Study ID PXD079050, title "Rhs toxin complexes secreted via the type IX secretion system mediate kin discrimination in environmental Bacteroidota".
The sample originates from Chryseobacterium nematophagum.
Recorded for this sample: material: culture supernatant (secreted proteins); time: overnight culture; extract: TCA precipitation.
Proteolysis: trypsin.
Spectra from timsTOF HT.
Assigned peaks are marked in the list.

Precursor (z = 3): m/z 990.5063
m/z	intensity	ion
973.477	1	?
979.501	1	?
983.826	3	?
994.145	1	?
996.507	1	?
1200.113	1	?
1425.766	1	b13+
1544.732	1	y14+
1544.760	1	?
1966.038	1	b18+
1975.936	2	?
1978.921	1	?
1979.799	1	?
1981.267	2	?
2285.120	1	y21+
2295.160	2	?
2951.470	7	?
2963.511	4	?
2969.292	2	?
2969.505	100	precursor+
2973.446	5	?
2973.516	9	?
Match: TNLDKLAQVLTNNPDTNINIYGHTDGK
How sure: 60%
Alternative assignments: other (confidence 40%)